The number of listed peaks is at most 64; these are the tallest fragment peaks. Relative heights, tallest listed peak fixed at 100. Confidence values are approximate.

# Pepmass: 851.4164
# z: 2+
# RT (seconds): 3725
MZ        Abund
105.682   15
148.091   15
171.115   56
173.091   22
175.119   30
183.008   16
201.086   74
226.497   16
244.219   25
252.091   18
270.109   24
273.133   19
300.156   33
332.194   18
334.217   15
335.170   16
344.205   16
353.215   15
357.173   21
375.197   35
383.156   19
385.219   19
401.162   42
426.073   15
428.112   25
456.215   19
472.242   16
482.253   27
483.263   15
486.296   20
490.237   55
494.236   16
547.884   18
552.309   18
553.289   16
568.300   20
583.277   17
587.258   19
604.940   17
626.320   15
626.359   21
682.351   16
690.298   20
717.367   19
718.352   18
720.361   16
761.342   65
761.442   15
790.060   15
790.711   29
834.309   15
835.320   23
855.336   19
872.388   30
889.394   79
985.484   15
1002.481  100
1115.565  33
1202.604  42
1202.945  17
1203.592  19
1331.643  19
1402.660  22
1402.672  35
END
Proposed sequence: VAEAESLLQAAEDAER
Confidence: 99%
Modified residues: none; Chemical formula: C70H116N20O29; Theoretical neutral mass: 1700.8217 Da; Backbone bonds with an ion: 11 of 15; Measured neutral mass: 1700.818 Da; Residues the ladder does not order: V1-A2, A11-D13, A14-E15
Fragment annotation:
1002.481,y(9)
889.394,y(8)
761.342,y(7)
171.115,b(2)
401.162,internal AEAE
1202.604,y(11)
375.197,y(3)
1402.672,y(13)
300.156,b(3)
1115.565,y(10)
872.388,y(8)-NH3
175.119,y(1)
690.298,y(6)
587.258,b(6)
1331.643,y(12)
682.351,b(7)-H2O

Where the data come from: The sample material stems from Chlamydomonas reinhardtii. Nuclei isolated and nuclear proteins extracted (CelLytic PN kit); DTT reduction, iodoacetamide alkylation, trypsin digestion, C18 STAGE-tip desalting; nanoLC (Acquity, BEH130 C18, 85 min gradient) with CaptiveSpray on a Q-TOF maXis 3G, LC-MS/MS. The proteins had been digested by trypsin. Run on maXis.